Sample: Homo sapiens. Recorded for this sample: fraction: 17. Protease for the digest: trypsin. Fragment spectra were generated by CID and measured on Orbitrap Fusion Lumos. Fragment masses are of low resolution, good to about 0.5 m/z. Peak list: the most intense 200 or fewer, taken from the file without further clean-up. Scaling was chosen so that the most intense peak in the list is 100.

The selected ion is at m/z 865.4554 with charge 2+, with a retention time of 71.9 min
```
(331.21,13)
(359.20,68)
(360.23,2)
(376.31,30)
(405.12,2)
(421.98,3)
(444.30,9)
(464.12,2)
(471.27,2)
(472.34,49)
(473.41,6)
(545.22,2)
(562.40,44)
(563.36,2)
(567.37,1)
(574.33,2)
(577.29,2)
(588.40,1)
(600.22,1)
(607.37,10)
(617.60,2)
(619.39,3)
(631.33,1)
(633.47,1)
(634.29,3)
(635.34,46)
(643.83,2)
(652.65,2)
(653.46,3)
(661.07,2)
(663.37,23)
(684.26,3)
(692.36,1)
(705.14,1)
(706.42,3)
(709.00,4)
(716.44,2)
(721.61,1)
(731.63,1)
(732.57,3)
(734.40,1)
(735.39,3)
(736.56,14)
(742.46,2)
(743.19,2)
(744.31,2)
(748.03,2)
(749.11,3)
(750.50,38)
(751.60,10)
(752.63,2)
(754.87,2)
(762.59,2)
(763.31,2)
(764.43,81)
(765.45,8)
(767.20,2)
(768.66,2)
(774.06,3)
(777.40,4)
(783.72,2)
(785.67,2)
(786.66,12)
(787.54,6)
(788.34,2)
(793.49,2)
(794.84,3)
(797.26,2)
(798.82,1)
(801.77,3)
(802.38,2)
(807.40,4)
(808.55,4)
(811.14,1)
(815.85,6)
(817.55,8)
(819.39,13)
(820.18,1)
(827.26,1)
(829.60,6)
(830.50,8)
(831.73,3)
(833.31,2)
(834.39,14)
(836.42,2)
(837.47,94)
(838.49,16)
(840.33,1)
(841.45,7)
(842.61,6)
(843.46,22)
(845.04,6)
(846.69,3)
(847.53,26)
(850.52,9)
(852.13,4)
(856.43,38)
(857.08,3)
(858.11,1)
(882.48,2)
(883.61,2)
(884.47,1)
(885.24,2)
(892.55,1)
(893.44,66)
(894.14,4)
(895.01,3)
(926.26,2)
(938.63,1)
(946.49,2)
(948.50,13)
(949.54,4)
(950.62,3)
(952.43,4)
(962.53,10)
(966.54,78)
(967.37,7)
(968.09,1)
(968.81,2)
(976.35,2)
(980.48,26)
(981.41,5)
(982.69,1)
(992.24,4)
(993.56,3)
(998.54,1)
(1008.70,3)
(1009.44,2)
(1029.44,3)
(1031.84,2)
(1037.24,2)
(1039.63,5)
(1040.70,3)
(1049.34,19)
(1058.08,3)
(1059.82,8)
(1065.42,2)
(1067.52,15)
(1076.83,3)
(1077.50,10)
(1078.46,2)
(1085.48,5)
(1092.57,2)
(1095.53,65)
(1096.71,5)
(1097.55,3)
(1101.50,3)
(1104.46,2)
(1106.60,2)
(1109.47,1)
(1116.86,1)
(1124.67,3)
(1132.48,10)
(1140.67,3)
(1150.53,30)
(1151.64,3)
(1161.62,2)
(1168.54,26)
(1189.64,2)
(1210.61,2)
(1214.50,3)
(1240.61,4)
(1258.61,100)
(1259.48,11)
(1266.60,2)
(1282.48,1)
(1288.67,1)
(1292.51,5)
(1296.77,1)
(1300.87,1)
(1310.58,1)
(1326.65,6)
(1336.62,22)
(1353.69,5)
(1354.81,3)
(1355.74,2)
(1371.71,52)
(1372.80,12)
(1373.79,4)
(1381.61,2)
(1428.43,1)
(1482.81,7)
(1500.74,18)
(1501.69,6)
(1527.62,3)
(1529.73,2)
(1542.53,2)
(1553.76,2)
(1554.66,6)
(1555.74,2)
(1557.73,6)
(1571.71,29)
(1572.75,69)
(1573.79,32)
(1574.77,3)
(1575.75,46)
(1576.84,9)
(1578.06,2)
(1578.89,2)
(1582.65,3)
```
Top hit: [TMT6plex]-EIYEESSTWK[TMT6plex]
Posterior probability: 99%
Mods: a TMT 6/10/11-plex tag on the N-terminus and a TMT 6/10/11-plex tag on K10 | Elemental formula: C73[13C]8H122N14[15N]2O25 | Precursor error: -0.8 ppm | Share of listed intensity explained: 62% | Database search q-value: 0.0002 | Organism: Homo sapiens
What each peak is:
m/z 331.21: a1
m/z 359.20: b1
m/z 360.23: b1 isotope
m/z 376.31: y1
m/z 444.30: a2
m/z 472.34: b2
m/z 473.41: b2 isotope
m/z 562.40: y2
m/z 563.36: y2 isotope
m/z 607.37: a3
m/z 635.34: b3
m/z 663.37: y3
m/z 750.50: y4
m/z 751.60: y4 isotope
m/z 764.43: b4
m/z 765.45: b4 isotope
m/z 819.39: y5-18
m/z 837.47: y5
m/z 838.49: y5 isotope
m/z 856.43: p-18^2
m/z 893.44: b5
m/z 948.50: y6-18
m/z 962.53: b6-18
m/z 966.54: y6
m/z 967.37: y6 isotope
m/z 980.48: b6
m/z 981.41: b6 isotope
m/z 1067.52: b7
m/z 1077.50: y7-18
m/z 1095.53: y7
m/z 1096.71: y7 isotope
m/z 1150.53: b8-18
m/z 1151.64: b8-18 isotope
m/z 1168.54: b8
m/z 1240.61: y8-18
m/z 1258.61: y8
m/z 1259.48: y8 isotope
m/z 1326.65: a9
m/z 1336.62: b9-18
m/z 1353.69: y9-18
m/z 1354.81: y9-18 isotope
m/z 1371.71: y9
m/z 1372.80: y9 isotope